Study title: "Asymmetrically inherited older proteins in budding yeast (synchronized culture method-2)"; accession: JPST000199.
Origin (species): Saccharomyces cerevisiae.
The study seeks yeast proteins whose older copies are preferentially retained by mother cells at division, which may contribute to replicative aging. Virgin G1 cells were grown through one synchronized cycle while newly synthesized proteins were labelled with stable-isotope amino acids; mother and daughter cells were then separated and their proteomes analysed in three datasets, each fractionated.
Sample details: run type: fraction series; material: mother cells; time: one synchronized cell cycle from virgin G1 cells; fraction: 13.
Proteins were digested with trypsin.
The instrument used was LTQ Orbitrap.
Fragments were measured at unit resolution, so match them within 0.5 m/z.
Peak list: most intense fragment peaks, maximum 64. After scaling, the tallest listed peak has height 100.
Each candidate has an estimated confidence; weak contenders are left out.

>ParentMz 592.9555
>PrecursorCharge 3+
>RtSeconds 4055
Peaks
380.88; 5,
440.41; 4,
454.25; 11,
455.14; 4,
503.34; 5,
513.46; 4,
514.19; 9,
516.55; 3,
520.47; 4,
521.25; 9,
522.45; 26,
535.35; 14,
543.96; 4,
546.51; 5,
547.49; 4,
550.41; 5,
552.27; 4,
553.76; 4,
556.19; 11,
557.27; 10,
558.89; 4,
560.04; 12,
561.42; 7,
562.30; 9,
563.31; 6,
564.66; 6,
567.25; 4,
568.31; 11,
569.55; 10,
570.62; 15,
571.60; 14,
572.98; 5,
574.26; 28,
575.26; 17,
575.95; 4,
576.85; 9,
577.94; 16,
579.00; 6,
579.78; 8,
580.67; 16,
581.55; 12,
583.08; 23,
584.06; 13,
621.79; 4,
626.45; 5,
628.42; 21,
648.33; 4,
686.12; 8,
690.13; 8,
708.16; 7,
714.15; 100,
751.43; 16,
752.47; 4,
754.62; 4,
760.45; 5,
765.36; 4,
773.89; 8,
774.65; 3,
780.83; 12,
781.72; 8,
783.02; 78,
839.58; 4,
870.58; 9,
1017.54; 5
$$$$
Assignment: VIGHDTHFLTDC(+57.02)MPK(+6.02)
Certainty: near certain
Mods: carbamidomethylation on C12 and a heavy SILAC label on K15
Theoretical neutral mass: 1775.8430 Da
Precursor mass error: +0.9 ppm
Share of listed intensity explained: 28%
Bonds covered: 7 of 14
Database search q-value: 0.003
Protein match: Glycerol-3-phosphate O-acyltransferase 1 (SCT1, P32784)
Position in protein: 162-176
Precursor neutral mass: 1775.845 Da
Residues the ladder does not order: G3-D5, L9-T10, D11-K15
Labelled peaks:
380.88	b7++
454.25	b8++
522.45	b5 or y13+++
560.04	y14+++
561.42	b10++
577.94	y9++
628.42	y10++
760.45	b7
783.02	y13++
839.58	y14++
870.58	y7
1017.54	y8